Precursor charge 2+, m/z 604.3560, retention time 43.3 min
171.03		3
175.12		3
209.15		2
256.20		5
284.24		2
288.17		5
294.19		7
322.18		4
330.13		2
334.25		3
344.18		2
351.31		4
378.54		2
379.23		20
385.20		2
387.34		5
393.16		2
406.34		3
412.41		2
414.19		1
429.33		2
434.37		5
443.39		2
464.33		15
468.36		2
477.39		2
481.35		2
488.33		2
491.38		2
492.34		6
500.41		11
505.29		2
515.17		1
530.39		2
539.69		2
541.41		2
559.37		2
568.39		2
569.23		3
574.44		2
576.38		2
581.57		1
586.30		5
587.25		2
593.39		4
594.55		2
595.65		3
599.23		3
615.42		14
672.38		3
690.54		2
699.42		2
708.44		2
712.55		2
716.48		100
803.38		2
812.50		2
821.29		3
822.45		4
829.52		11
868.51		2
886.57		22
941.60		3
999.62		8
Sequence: (pyro)-QPLGITDLVLR, 99%
PTMs: cyclisation to pyroglutamate on the N-terminus
Monoisotopic mass: 1206.6972 Da
Error: +0.2 ppm
Intensity explained: 72%
Backbone bonds with an ion: 9 of 10
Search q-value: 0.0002
Order taken from the database: Q1-P2
Peak annotations: 175.12 = y1 +R, 288.17 = y2 +L, 387.34 = y3 +V, 500.41 = y4 +L, 615.42 = y5 +D, 716.48 = y6 +T, 829.52 = y7 +I, 886.57 = y8 +G, 999.62 = y9 +L, 209.15 = b2 +(pyro)-QP, 322.18 = b3 +L, 379.23 = b4 +G, 492.34 = b5 +I, 593.39 = b6 +T, 708.44 = b7 +D, 868.51 = y8-H2O, 576.38 = b6-NH3, 294.19 = a3, 351.31 = a4, 464.33 = a5, 594.55 = b6 isotope

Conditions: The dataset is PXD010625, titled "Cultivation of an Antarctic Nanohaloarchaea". Conditions of this sample: run type: fraction series; organism: Candidatus Nanohaloarchaeum antarcticus with Halorubrum lacusprofundi (enrichment co-culture); material: cells (whole cell protein extract); extract: SDS-PAGE gel slice, in-gel trypsin digest; fraction: gel slice 52-95 kDa. Digested with trypsin. Instrument for these spectra: Orbitrap Fusion Lumos. Fragment m/z values are accurate only to about 0.5.